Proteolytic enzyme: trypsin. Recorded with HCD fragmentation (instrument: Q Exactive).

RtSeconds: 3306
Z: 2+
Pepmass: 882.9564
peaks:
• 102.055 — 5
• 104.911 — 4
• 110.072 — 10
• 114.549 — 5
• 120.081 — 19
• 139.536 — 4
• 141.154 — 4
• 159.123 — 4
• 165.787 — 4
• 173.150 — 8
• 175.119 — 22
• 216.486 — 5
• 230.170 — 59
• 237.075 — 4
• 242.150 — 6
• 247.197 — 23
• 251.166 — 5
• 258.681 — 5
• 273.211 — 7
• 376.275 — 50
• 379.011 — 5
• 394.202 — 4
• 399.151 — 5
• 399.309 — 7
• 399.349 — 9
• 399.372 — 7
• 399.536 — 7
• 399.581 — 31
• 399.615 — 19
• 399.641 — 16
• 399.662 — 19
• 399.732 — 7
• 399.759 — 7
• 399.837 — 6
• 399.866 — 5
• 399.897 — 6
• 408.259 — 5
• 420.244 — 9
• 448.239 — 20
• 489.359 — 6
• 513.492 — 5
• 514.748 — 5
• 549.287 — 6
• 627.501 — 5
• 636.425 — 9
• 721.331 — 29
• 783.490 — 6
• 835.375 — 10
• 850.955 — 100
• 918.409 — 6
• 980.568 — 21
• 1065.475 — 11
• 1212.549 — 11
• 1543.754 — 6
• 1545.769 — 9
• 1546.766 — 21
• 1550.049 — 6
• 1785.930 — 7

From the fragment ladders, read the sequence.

Given a precursor m/z of 882.9564 and a charge of 2+, the neutral mass equals 1763.898 Da.

y fragments, read from the C-terminus, starting with one water and one proton (19.018):
y1 376.275: +357.257 = K(+229.16)
y2 489.359: +113.084 = L/I
y3 636.425: +147.066 = F
y4 783.490: +147.065 = F
Difference between MH+ and the last y ion: 981.42 = a gap, left open

b ladder, starting at 1.007 for a proton, read from the N-terminus:
b ion 448.239: +447.232 = perhaps A + M(+15.99), or M + S, after taking off the terminal +229.16 (order unknown)
b ion 549.287: +101.048 = T
b ion 721.331: +172.044 = perhaps D + G (order unknown)
b ion 835.375: +114.044 = N

Given the precursor mass, the b ion at 835.375 and the y ion at 783.490 break bonds that are 147.05 apart: M(+15.99)

The steps fix <gap 447.232>T<gap 172.044>NM[+15.9949]FFLK[+229.1629], where a mass stands for residues that they leave open. I and L are not distinguished.

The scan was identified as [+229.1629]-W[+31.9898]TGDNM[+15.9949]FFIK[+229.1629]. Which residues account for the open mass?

- [+229.1629]-W[+31.9898]: calculated 447.232, observed 447.232
- GD: calculated 172.048, observed 172.044
The whole peptide comes to 1763.896 Da, against 1763.898 measured.

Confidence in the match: high, 90%
Peak annotations: 376.28 y1, 489.36 y2, 636.43 y3, 783.49 y4, 448.24 b1, 549.29 b2, 721.33 b4, 835.38 b5, 980.57 y6-CH4SO, 918.41 b6-CH4SO, 1065.48 b7-CH4SO, 1212.55 b8-CH4SO, 420.24 a1, 850.96 precursor-CH4SO 2+, 120.08 immonium F, 230.17 cleaved tag